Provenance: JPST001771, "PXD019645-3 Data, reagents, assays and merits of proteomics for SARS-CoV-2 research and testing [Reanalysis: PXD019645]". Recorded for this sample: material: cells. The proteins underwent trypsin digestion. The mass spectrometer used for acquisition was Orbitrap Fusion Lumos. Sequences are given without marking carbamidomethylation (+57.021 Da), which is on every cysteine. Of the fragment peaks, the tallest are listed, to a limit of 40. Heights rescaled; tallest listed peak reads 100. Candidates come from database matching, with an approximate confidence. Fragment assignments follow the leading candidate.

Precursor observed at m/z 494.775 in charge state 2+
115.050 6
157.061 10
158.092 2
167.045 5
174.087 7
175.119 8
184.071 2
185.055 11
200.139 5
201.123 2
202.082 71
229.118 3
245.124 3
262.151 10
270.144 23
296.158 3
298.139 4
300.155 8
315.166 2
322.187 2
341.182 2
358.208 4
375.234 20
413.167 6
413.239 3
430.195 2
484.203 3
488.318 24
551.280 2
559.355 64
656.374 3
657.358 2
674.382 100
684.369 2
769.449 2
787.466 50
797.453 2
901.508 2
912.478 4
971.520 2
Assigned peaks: y1 = 175.119, y2 = 262.151, y3 = 375.234, y4 = 488.318, y5 = 559.355, y6 = 674.382, y7 = 787.466, y8 = 901.508, b2 = 202.082, b3 = 315.166, b4 = 430.195, y1-NH3 = 158.092, y2-NH3 = 245.124, y3-NH3 = 358.208, y6-H2O = 656.374, y6-NH3 = 657.358, y7-H2O = 769.449, b2-H2O = 184.071, b2-NH3 = 185.055, b3-NH3 = 298.139, b4-NH3 = 413.167, b5-NH3 = 484.203, a2 = 174.087, int(LS) = 201.123, int(ID) = 229.118, int(IDA) = 300.155, int(IDAL) = 413.239
Top candidate: SNIDALLSR
Probability correct: 0.99
PTMs: none | Calculated monoisotopic mass: 987.5349 Da | Matched intensity: 86% | Cleavages seen: 8 of 8 | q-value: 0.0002 | Precursor neutral mass: 987.535 Da | Order not fixed by the main ion series: none